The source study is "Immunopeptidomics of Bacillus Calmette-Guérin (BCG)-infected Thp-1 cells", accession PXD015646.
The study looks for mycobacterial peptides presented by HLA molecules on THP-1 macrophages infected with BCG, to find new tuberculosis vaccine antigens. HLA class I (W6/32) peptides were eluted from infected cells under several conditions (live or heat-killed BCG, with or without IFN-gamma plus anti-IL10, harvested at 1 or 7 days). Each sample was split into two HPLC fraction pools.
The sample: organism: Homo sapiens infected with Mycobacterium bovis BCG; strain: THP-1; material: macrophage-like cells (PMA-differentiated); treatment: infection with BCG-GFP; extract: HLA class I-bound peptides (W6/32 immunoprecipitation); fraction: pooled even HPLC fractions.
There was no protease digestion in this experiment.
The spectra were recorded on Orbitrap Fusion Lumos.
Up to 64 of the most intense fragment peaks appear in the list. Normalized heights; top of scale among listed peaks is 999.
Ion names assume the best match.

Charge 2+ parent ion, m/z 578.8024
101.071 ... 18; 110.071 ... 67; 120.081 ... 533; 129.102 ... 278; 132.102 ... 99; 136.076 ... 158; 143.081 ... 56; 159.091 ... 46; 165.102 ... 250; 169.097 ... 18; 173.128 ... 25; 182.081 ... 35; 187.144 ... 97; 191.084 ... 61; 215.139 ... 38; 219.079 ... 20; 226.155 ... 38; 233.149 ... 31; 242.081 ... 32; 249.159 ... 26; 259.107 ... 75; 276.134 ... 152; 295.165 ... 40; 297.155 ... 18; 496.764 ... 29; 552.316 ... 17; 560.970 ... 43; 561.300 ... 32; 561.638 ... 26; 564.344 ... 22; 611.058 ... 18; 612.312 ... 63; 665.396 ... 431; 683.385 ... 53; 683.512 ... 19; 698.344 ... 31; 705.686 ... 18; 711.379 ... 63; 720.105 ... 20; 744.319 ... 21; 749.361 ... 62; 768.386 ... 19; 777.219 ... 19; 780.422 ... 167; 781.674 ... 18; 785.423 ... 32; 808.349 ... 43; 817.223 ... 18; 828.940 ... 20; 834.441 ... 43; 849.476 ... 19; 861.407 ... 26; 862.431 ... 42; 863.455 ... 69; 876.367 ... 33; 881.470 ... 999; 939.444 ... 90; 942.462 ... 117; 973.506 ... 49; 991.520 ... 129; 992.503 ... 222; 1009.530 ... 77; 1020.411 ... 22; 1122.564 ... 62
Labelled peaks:
m/z 132.102: y1
m/z 295.165: y2
m/z 564.344: y4
m/z 665.396: y5
m/z 780.422: y6
m/z 881.470: y7
m/z 1009.530: y8
m/z 276.134: b2
m/z 749.361: b6
m/z 862.431: b7
m/z 863.455: y7-H2O
m/z 991.520: y8-H2O
m/z 992.503: y8-NH3
m/z 259.107: b2-NH3
m/z 834.441: a7
m/z 101.071: Imm-Q
m/z 120.081: Imm-F
m/z 136.076: Imm-Y
Suggested sequence: FQTDTRIYL (99%)
Modifications: none | Chemical formula: C53H81N13O16 | Mass error: -1.9 ppm | Backbone bonds with an ion: 8 of 8 | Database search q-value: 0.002 | Protein match: Dolichol kinase (DOLK, Q9UPQ8) | Protein positions: 292-300 | Order not fixed by the main ion series: none